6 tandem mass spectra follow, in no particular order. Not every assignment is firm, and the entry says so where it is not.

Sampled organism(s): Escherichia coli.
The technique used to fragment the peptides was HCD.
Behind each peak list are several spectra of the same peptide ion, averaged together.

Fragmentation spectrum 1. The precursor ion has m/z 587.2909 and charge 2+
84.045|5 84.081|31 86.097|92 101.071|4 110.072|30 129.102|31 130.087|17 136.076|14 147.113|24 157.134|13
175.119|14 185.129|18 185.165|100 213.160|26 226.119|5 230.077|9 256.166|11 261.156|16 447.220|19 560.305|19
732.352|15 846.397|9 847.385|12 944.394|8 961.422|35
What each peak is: 147.11 y1 +K; 261.16 y2 +N; 447.22 y4 +GE; 560.31 y5 +L; 732.35 y7 +GD; 847.39 y8 +N(deam); 961.42 y9 +N; 213.16 b2 +VL; 129.10 y1-H2O; 130.09 y1-NH3; 944.39 y9-NH3; 185.17 a2; 230.08 internal NN(deam); 84.05 imm E-H2O; 84.08 imm K-NH3; 86.10 imm L/I
Ranking:
* VLNN(deam)GDLGENK [0.85]
* VLN(deam)NGDLGENK [0.10]

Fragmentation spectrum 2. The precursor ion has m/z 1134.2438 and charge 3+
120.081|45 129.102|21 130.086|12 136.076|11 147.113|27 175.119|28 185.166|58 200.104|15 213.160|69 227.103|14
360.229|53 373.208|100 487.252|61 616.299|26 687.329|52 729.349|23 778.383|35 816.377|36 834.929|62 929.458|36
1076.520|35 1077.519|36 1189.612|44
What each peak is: 147.11 y1 +K; 373.21 y3 +PE; 487.25 y4 +N; 616.30 y5 +E; 687.33 y6 +A; 816.38 y7 +E; 929.46 y8 +L; 1076.52 y9 +F; 1189.61 y10 +L; 213.16 b2 +VI; 360.23 b3 +F; 129.10 y1-H2O; 130.09 y1-NH3; 185.17 a2; 200.10 internal AQ; 227.10 internal PE; 120.08 imm F; 1077.52 y9+i
Ranking:
* VIFLTGQVEDHMAN(deam)LIVAQMLFLEAENPEK [0.80]
* VIFLTGQVEDHMANLIVAQ(deam)MLFLEAENPEK [0.10]

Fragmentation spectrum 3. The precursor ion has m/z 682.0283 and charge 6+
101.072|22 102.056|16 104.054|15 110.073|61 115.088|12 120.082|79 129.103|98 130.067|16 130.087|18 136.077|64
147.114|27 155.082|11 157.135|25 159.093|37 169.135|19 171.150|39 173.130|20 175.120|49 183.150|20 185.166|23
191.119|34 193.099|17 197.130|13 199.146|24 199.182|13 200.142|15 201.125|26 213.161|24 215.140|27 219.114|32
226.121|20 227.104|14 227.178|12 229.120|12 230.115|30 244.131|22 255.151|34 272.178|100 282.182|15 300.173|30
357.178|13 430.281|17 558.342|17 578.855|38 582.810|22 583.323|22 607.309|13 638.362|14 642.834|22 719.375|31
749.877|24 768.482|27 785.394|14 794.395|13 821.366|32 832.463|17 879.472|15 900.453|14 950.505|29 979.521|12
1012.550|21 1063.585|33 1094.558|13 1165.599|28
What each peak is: 175.12 y1 +R; 430.28 y4 +AAL; 558.34 y5 +Q; 768.48 y7 +PL; 1012.55 y9 +DE; 201.13 b2 +VT; 607.31 b10^2; 642.83 b11^2 +A; 794.40 b14^2 +MTA; 282.18 b3-H2O; 749.88 b13-H2O^2; 785.39 b14-H2O^2; 173.13 a2; 357.18 internal ALGD; 101.07 imm Q; 102.06 imm E; 104.05 imm M; 110.07 imm H; 136.08 imm Y; 159.09 imm W
Ranking:
* VTVLEHHPHYAMTALALGDQHLWVNKLDEPLQAALR [0.90]

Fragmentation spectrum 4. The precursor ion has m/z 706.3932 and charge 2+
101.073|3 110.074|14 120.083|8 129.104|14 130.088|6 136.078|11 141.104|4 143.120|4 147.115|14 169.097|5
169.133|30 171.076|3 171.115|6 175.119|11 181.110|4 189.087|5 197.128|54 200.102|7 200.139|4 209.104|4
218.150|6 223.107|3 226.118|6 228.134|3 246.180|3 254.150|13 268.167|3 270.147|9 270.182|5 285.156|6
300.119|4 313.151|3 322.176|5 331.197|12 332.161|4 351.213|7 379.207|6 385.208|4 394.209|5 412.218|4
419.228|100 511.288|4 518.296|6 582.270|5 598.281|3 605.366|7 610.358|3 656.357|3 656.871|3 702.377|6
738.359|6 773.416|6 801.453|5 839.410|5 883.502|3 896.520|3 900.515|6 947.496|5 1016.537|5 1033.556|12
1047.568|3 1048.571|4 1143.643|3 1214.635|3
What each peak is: 147.12 y1 +K; 331.20 y3 +PS; 656.87 y14^2; 197.13 b2 +VP; 268.17 b3 +A; 412.22 b5 +GS; 511.29 b6 +V; 610.36 b7 +V; 129.10 y1-H2O; 130.09 y1-NH3; 883.50 y9-H2O; 394.21 b5-H2O; 169.13 a2; 226.12 internal PAG; 313.15 internal PAGS
Ranking:
* VPAGSVVVSGN(deam)LPSK [0.99]

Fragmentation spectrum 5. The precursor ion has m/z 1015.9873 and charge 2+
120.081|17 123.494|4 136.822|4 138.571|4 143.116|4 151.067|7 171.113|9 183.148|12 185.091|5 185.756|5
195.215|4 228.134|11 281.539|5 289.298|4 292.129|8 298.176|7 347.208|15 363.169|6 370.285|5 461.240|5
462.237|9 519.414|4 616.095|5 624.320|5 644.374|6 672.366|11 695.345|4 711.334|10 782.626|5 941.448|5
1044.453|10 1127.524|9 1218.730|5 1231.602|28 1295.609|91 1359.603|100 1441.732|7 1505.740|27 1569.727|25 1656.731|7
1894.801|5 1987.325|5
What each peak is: 461.24 y5; 624.32 y6 +Y; 711.33 y7 +S; 1044.45 y10 +SM(ox)V; 1359.60 y13 +PAM(ox); 1569.73 y15 +PI; 1656.73 y16 +S; 171.11 b2 +VA; 228.13 b3 +G; 462.24 b5 +FS; 672.37 b7 +PI; 1295.61 y13-CH4SO; 1505.74 y15-CH4SO; 143.12 a2; 644.37 a7; 185.09 internal SP; 292.13 internal GFS; 298.18 internal SPI; 363.17 internal AGFS; 120.08 imm F
Ranking:
* VAGFSPIPAM(ox)SM(ox)VSYASGAR [0.90]

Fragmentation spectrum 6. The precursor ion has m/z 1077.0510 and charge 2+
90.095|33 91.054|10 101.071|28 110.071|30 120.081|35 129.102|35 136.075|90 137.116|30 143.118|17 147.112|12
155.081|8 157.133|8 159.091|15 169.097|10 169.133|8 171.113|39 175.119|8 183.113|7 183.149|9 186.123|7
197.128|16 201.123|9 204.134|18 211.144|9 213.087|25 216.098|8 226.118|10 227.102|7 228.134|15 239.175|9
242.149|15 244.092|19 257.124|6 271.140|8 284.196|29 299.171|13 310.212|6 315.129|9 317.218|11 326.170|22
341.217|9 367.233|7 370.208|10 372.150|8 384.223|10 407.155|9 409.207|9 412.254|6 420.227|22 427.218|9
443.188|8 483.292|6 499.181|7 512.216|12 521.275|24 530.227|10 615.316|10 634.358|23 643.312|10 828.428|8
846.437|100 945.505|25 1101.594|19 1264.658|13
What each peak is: 147.11 y1 +K; 204.13 y2 +G; 317.22 y3 +L; 420.23 y4 +C; 521.28 y5 +T; 634.36 y6 +L; 846.44 y8 +PD; 945.51 y9 +V; 1101.59 y11 +GV; 1264.66 y12 +Y; 171.11 b2 +VA; 284.20 b3 +L; 412.25 b5 +AG; 483.29 b6 +A; 129.10 y1-H2O; 186.12 y2-H2O; 828.43 y8-H2O; 143.12 a2; 169.13 internal VP-CO; 197.13 internal VP; 213.09 internal PD; 216.10 internal QD-CO; 242.15 internal LAG; 244.09 internal QD; 257.12 internal GAQ; 315.13 internal AQD; 326.17 internal PDL; 372.15 internal GAQD; 407.16 internal QDY; 427.22 internal PDLT; 499.18 internal DYYG; 530.23 internal PDLTC; 643.31 internal PDLTCL; 101.07 imm Q; 136.08 imm Y
Ranking:
* VALAGAQDYYGVVPDLTCLGK [0.99]